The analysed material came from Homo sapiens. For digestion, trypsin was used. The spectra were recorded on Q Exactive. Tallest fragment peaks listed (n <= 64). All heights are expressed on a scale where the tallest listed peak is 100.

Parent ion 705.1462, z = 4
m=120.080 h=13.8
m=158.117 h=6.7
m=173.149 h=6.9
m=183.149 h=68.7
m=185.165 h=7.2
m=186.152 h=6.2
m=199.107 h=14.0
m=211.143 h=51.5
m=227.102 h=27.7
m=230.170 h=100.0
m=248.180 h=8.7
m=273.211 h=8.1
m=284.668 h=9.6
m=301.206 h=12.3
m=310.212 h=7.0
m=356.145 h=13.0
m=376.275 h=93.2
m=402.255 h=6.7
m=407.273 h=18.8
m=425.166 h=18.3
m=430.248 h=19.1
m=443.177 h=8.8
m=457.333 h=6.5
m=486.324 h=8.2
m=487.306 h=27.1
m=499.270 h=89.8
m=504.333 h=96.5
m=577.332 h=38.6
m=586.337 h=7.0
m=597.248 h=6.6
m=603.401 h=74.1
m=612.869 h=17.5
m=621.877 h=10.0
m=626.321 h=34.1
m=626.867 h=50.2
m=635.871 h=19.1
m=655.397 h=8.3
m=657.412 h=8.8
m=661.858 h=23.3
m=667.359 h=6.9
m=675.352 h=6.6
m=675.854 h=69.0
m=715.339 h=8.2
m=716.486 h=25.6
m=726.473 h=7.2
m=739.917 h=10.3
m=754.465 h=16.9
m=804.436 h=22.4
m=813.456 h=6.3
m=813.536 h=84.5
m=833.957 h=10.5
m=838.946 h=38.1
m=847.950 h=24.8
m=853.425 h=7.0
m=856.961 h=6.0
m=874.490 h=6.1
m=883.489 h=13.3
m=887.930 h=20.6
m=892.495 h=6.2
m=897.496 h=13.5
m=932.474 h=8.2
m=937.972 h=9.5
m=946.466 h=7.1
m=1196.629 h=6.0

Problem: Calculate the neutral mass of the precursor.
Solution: The neutral mass is 2816.556 Da, from (m/z − 1.00728) × 4.

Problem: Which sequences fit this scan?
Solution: [+229.1629]-AES[+79.9663]PAEK[+229.1629]VPEESVLPLVQK[+229.1629] [99%]

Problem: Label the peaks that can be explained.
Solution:
183.149  int. LP-CO
199.107  int. PE-CO
211.143  int. LP
227.102  int. PE
230.170  intact tag
273.211  a1
301.206  b1
310.212  int. VLP
356.145  int. PEE
376.275  y1
402.255  a2
407.273  y5^2
430.248  b2
443.177  int. PEES
457.333  int. K[+229.1629]V
486.324  y2-H2O
487.306  y2-NH3
499.270  b3-H3PO4
504.333  y2
577.332  b7-H3PO4^2
597.248  b3
603.401  y3
612.869  y9-NH3^2
626.321  b7^2
626.867  b8-H3PO4^2
655.397  int. PAEK[+229.1629]
657.412  int. AEK[+229.1629]V
667.359  b5-H3PO4
675.854  b8^2
716.486  y4
739.917  b10-H3PO4^2
754.465  int. PAEK[+229.1629]V
804.436  b11-H3PO4^2
813.536  y5
847.950  b12-H3PO4^2
853.425  b11^2
887.930  b12-H2O^2
946.466  b13^2

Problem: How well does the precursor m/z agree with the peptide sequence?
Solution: The m/z should be 705.1459 in theory, so the error is +0.4 ppm.